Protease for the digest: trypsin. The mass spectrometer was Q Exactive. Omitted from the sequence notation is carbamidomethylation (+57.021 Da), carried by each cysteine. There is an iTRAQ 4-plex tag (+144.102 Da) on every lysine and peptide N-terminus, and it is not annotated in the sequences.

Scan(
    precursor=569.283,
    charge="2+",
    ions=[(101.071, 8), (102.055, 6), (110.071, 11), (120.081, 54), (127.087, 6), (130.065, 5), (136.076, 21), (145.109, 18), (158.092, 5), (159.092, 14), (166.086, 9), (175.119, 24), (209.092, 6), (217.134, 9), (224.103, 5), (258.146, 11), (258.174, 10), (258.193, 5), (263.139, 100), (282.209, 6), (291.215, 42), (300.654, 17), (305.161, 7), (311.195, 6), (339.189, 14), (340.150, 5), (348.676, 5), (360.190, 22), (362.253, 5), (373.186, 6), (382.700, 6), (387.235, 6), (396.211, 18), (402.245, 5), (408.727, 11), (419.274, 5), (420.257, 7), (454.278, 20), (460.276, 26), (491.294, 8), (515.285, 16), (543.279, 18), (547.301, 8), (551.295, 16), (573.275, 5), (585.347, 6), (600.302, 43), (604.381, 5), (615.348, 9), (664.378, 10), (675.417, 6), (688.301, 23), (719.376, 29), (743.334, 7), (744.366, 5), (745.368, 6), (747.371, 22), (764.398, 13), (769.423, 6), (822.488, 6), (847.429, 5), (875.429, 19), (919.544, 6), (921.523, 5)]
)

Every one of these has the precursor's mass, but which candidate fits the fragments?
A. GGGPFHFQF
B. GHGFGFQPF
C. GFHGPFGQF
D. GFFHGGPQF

Candidate B: GHGFGFQPF. b and y ions matched to peaks: 1 for A, 9 for B, 2 for C and 2 for D.

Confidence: 0.99
Peak annotations:
263.139  y2
120.081  F immonium
600.302  b5
719.376  a6
747.371  b6
875.429  b7
396.211  b3
145.109  cleaved tag
543.279  b4
300.654  b5²⁺
515.285  a4
339.189  b2
110.071  H immonium
166.086  y1
101.071  Q immonium
373.186  y3-H2O
311.195  a2
847.429  a7